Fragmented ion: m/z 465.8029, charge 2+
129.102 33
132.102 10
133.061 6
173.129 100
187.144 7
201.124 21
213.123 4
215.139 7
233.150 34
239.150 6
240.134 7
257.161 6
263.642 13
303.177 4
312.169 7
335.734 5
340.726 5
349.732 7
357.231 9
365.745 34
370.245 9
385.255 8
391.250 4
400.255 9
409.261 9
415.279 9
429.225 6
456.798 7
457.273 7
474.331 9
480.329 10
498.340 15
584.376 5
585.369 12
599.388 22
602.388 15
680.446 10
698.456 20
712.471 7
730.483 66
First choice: TVKQKITL (high, 99%)
Modified residues: none | Molecular formula: C42H79N11O12 | Calculated monoisotopic mass: 929.5910 Da | Mass error: +0.3 ppm | Share of listed intensity explained: 76% | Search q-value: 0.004 | From protein: TNF receptor-associated factor 5 (TRAF5, O00463) | Organism: Homo sapiens | Precursor neutral mass: 929.591 Da
Interpreted peaks: {"y1": 132.102, "a2": 173.129, "b2": 201.124, "y2-H2O": 215.139, "y2": 233.150, "int KQ": 257.161, "b6-H2O(2+)": 340.726, "b6(2+)": 349.732, "y6-NH3(2+)": 357.231, "y6(2+)": 365.745, "int QKI": 370.245, "int KQK": 385.255, "b7-H2O(2+)": 391.250, "b7(2+)": 400.255, "y7(2+)": 415.279, "precursor-H2O(2+)": 456.798, "b4": 457.273, "y4": 474.331, "int KQKI": 498.340, "y5-H2O": 584.376, "b5": 585.369, "y5": 602.388, "b6-H2O": 680.446, "b6": 698.456, "y6-H2O": 712.471, "y6": 730.483}

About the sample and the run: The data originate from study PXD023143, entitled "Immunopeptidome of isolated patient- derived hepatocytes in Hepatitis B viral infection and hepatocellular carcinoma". The sample is from Homo sapiens. Sample conditions: extract: HLA-I bound peptides (immunoprecipitation). Protease: none. Data were collected with HCD fragmentation on Orbitrap Fusion Lumos.